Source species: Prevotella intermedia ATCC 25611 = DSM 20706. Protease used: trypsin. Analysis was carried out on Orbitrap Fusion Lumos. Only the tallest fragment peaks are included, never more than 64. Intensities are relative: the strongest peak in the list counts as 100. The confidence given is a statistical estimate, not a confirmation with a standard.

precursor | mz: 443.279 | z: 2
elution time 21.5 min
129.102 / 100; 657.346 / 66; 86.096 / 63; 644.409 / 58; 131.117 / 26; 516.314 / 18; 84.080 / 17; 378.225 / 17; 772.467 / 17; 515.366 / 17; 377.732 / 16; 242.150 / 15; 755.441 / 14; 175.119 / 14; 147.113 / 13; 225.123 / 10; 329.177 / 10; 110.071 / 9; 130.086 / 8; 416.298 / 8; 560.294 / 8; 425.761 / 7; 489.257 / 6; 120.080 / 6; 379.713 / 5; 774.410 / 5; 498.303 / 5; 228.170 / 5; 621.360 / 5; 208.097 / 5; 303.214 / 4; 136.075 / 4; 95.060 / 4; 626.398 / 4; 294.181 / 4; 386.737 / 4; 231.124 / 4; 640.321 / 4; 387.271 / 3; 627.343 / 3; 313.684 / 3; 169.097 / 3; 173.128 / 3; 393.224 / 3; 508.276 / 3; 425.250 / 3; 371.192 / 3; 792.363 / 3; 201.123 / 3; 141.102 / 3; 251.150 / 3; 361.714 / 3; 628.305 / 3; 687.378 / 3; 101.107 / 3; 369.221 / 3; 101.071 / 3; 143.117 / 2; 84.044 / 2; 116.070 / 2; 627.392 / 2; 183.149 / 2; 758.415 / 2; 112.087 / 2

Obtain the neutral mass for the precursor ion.
884.543 Da; that is (m/z − 1.00728) times 2.

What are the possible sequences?
LQEVLRK
Estimated probability: 0.99

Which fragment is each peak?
[(147.113, "y1+"), (303.214, "y2+"), (416.298, "y3+"), (515.366, "y4+"), (644.409, "y5+"), (772.467, "y6+"), (386.737, "y6++"), (242.150, "b2+"), (371.192, "b3+"), (129.102, "y1-H2O+"), (130.086, "y1-NH3+"), (626.398, "y5-H2O+"), (755.441, "y6-NH3+"), (377.732, "y6-H2O++"), (378.225, "y6-NH3++"), (225.123, "b2-NH3+"), (361.714, "b6-NH3++"), (498.303, "int. EVLR"), (84.044, "immonium E-H2O"), (84.080, "immonium K-NH3"), (86.096, "immonium L/I"), (101.071, "immonium Q"), (101.107, "immonium K"), (112.087, "immonium R-NH3")]

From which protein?
Threonine--tRNA ligase (thrS, A0A0S3UHV0), residues 279 to 285.